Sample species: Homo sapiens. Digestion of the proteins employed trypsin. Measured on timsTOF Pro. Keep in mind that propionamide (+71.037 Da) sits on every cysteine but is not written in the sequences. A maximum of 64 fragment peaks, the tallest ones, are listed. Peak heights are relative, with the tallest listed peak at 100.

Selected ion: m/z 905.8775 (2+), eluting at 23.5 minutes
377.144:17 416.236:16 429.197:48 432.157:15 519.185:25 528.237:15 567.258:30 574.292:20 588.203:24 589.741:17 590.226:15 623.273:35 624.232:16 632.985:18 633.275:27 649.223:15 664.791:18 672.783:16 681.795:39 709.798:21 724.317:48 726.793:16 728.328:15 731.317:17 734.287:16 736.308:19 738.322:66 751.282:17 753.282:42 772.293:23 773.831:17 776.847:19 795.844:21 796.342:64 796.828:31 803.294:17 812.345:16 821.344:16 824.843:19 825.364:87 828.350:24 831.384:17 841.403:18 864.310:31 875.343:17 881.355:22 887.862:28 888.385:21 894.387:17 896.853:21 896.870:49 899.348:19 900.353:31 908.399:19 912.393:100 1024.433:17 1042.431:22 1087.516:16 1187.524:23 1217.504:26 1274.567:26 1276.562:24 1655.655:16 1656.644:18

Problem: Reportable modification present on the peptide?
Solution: The answer is no.

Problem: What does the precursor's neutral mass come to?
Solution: By the relation M = (m/z − 1.00728) × 2, M is 1809.740 Da.

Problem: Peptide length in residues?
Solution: Length: 17 residues.

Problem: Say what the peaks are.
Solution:
y3 429.197
y5 623.273
y6 724.317
y7 825.364
y8 912.393
y10 1187.524
y11 1274.567
y13++ 709.798
y14++ 738.322
y15++ 795.844
b7 624.232
b9 899.348
b16 1655.655
b16++ 828.350
y8-H2O 894.387
y12-NH3++ 672.783
b5-H2O 432.157
b6-H2O 519.185
b8-H2O 753.282
b9-H2O 881.355
p-H2O++ 896.870

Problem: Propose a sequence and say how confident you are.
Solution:
1. YGDGGSSFQSTTGHCVH, confident, 99%

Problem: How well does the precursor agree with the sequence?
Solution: Since the calculated m/z is 905.8761, the error works out to +1.5 ppm.